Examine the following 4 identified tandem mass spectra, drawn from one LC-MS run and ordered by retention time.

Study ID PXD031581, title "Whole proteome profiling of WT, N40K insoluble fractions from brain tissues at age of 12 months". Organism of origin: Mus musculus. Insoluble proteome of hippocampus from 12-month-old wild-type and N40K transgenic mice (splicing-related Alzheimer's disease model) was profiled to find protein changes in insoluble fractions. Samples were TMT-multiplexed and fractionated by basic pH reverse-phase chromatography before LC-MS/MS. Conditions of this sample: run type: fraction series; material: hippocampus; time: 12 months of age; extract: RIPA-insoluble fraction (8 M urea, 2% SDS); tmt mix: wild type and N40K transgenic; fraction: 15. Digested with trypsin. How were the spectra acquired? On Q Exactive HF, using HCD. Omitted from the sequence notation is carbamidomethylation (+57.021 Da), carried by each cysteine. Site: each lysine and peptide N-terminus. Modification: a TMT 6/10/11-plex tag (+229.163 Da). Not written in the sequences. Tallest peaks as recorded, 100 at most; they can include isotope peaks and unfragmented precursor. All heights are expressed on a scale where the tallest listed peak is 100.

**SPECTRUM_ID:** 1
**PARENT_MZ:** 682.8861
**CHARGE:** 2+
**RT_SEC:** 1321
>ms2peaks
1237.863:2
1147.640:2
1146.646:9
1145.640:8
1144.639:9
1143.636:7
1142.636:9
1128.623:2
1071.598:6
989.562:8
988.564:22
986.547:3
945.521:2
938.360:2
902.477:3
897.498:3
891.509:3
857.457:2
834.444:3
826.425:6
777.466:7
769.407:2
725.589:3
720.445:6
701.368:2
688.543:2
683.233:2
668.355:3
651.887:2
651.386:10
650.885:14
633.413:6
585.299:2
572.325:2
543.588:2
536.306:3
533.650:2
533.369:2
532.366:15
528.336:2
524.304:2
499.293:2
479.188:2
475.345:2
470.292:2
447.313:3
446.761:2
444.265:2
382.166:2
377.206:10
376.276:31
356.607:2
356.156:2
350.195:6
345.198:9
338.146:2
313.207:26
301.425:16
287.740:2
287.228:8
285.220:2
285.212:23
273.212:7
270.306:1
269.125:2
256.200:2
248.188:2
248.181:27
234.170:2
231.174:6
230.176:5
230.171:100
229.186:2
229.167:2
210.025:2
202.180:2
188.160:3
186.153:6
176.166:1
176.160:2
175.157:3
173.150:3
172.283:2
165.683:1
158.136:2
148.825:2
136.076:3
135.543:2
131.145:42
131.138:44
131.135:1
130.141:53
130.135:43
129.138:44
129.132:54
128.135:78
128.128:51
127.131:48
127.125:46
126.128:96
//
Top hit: M(+15.99)PNGSTGVK
Assignment confidence: 0.99
Not ruled out: n/a
Share of listed intensity explained: 75%
Protein match: Heat shock 70 kDa protein 4L (Hspa4l, P48722)
Explained peaks:
230.171 → intact tag
126.128 → reporter ion
128.135 → reporter ion
129.132 → reporter ion
130.141 → reporter ion
128.128 → reporter ion
127.131 → reporter ion
127.125 → reporter ion
131.138 → reporter ion
129.138 → reporter ion
130.135 → reporter ion
131.145 → reporter ion
376.276 → y1
988.564 → y8
532.366 → y3
650.885 → precursor-CH4SO^2
651.386 → precursor-CH4SO^2+i
377.206 → b1
989.562 → y8+i
777.466 → y6
826.425 → b7-CH4SO
633.413 → y4
231.174 → intact tag+i
720.445 → y5
668.355 → b5-CH4SO
891.509 → y7
524.304 → b3-CH4SO
651.887 → precursor-CH4SO^2+2i
769.407 → b6-CH4SO
533.369 → y3+i
475.345 → y2
131.135 → reporter ion

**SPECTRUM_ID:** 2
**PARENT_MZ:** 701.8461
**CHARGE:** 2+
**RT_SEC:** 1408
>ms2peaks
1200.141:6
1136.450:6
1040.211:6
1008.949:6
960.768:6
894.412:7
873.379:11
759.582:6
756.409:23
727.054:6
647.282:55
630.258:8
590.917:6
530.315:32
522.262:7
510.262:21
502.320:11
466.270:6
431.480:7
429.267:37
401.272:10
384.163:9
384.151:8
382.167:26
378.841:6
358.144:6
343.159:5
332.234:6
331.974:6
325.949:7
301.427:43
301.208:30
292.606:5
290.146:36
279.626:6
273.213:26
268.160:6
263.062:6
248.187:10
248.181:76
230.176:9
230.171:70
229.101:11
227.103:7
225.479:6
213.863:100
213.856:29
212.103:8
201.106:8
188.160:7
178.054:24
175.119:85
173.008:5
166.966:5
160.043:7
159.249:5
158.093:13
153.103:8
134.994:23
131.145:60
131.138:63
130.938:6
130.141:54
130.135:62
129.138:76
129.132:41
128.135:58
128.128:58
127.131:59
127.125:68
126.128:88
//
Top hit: AQTPEPMEDR
Assignment confidence: 0.99
Not ruled out: n/a
Share of listed intensity explained: 66%
Protein match: Coiled-coil domain-containing protein 9B (Ccdc9b, A3KGF9)
Explained peaks:
126.128 → reporter ion
175.119 → y1
129.138 → reporter ion
230.171 → intact tag
127.125 → reporter ion
131.138 → reporter ion
130.135 → reporter ion
131.145 → reporter ion
127.131 → reporter ion
128.128 → reporter ion
128.135 → reporter ion
647.282 → y5
130.141 → reporter ion
129.132 → reporter ion
429.267 → b2
290.146 → y2
530.315 → b3
301.208 → b1
273.213 → a1
756.409 → b5
158.093 → y1-NH3
502.320 → a3
873.379 → y7
401.272 → a2
630.258 → y5-NH3
358.144 → int. EPM

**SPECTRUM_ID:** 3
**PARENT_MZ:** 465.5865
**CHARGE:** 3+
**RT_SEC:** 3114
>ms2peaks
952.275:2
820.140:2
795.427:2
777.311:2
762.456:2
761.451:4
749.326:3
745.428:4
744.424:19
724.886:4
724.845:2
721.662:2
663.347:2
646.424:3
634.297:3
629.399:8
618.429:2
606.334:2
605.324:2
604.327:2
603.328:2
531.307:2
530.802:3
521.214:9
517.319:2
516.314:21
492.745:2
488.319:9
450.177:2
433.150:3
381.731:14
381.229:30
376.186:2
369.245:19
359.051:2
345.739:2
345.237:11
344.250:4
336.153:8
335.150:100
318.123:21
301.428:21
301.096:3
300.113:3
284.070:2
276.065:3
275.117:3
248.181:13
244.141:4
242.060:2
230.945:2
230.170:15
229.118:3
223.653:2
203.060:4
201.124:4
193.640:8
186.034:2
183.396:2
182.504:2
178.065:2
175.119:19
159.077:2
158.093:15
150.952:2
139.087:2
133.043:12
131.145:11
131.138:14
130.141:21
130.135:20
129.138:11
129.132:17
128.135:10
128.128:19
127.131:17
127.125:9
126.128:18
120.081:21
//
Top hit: RFLDIADCR
Assignment confidence: 0.99
Not ruled out: n/a
Share of listed intensity explained: 79%
Protein match: Adenomatous polyposis coli protein 2 (Apc2, Q9Z1K7)
Explained peaks:
335.150 → y2
381.229 → b4^2
130.141 → reporter ion
318.123 → y2-NH3
120.081 → immonium F
516.314 → b2-NH3
130.135 → reporter ion
744.424 → b4-NH3
175.119 → y1
128.128 → reporter ion
126.128 → reporter ion
127.131 → reporter ion
129.132 → reporter ion
158.093 → y1-NH3
230.170 → intact tag
381.731 → b4^2+i
131.138 → reporter ion
133.043 → immonium C(cam)
131.145 → reporter ion
129.138 → reporter ion
128.135 → reporter ion
521.214 → y4
127.125 → reporter ion
629.399 → b3-NH3
193.640 → b1^2
336.153 → y2+i
201.124 → int. LD-CO
761.451 → b4
745.428 → b4-NH3+i
634.297 → y5
749.326 → y6
229.118 → int. LD
530.802 → b7^2
433.150 → y3-NH3
276.065 → int. DC
646.424 → b3
376.186 → int. FLD
517.319 → b2-NH3+i
762.456 → b4+i
450.177 → y3
618.429 → a3
531.307 → b7^2+i

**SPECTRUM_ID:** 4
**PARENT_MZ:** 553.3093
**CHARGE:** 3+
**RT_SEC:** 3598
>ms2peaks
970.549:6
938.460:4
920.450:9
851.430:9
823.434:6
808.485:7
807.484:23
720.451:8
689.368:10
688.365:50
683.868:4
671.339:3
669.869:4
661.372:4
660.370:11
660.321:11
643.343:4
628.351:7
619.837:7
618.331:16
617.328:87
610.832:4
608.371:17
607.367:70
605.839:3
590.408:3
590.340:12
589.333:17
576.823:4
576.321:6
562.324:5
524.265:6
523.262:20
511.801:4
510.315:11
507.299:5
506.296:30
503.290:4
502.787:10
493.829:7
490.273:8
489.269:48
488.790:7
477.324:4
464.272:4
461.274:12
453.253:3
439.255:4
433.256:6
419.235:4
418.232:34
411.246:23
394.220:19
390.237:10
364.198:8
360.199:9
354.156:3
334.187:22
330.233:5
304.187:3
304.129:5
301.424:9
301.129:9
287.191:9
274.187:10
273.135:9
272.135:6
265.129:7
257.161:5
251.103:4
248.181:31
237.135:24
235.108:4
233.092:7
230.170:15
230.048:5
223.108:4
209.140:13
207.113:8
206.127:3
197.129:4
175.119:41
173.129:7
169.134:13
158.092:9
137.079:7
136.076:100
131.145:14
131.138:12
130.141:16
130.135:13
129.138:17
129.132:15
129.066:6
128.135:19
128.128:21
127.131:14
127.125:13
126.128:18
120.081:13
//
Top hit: GMAQAYSLPVHVR
Assignment confidence: 0.99
Not ruled out: n/a
Share of listed intensity explained: 78%
Protein match: Junctional cadherin 5-associated protein (Jcad, Q5DTX6)
Explained peaks:
136.076 → immonium Y
617.328 → b4
607.367 → y5
688.365 → b5
489.269 → b3
175.119 → y1
418.232 → b2
237.135 → int. VH
411.246 → y3
807.484 → y7
334.187 → int. PVH
128.128 → reporter ion
394.220 → y3-NH3
128.135 → reporter ion
126.128 → reporter ion
129.138 → reporter ion
589.333 → a4
608.371 → y5+i
130.141 → reporter ion
618.331 → b4+i
129.132 → reporter ion
230.170 → intact tag
127.131 → reporter ion
131.145 → reporter ion
209.140 → int. VH-CO
130.135 → reporter ion
169.134 → int. PV-CO
127.125 → reporter ion
590.340 → a4+i
131.138 → reporter ion
461.274 → a3
510.315 → y4
660.370 → a5
689.368 → b5+i
390.237 → a2
274.187 → y2
920.450 → b7-H2O
851.430 → b6
158.092 → y1-NH3
287.191 → b1
490.273 → b3+i
207.113 → int. AY-CO
720.451 → y6
137.079 → immonium Y+i
808.485 → y7+i
233.092 → int. YS-H2O
970.549 → y8
576.321 → y10-H2O^2
433.256 → int. PVHV
823.434 → a6
257.161 → y2-NH3
251.103 → int. YS
235.108 → int. AY
419.235 → b2+i
197.129 → int. PV
223.108 → int. YS-CO
576.823 → y10-H2O^2+i
661.372 → a5+i
938.460 → b7
671.339 → b5-NH3
304.187 → y5^2
206.127 → y3^2